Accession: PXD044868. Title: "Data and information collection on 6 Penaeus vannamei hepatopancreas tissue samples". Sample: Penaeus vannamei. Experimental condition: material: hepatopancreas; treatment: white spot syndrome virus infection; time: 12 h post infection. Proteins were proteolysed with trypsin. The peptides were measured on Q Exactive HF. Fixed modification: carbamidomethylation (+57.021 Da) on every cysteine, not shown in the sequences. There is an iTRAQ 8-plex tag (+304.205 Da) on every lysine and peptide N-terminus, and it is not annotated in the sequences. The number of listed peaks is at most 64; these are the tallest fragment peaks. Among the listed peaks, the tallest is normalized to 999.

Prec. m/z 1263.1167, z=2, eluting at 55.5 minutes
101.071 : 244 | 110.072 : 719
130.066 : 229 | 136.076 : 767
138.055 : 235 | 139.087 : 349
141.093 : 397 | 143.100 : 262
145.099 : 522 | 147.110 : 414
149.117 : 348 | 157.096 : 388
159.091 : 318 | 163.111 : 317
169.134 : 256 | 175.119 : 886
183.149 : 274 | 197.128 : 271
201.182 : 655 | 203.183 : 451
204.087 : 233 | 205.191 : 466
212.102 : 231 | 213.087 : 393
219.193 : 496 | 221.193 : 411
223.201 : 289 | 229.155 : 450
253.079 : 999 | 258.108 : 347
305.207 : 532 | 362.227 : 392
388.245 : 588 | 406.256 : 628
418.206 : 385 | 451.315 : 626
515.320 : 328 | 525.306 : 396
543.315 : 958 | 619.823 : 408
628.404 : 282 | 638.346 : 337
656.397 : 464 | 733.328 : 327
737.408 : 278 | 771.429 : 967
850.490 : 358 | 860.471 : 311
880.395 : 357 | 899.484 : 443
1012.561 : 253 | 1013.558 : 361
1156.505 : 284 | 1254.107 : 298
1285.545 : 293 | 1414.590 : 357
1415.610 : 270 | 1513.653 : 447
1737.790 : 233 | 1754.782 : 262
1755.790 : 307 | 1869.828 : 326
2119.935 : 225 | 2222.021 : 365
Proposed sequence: THIDQLVEEFEFWENER
Confidence: almost certain, 99%
Mods: only the fixed ones; Formula: C107[13C]7H165N28[15N]O36; Precursor error: +0.4 ppm; Matched intensity: 42%; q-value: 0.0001; Neutral mass: 2524.219 Da; Peptide ends: one end was not made by the enzyme
Ions assigned:
101.07: immonium Q
110.07: immonium H
159.09: immonium W
175.12: y1
406.26: b1
418.21: y3
515.32: a2
525.31: b2-H2O
543.32: b2
628.40: a3
656.40: b3
733.33: y5
771.43: b4
880.40: y6
899.48: b5
1012.56: b6
1156.51: y8
1254.11: prec-H2O²⁺
1285.55: y9
1414.59: y10
1513.65: y11
1737.79: y13-NH3
1754.78: y13
1755.79: y13+i
1869.83: y14
2119.94: y16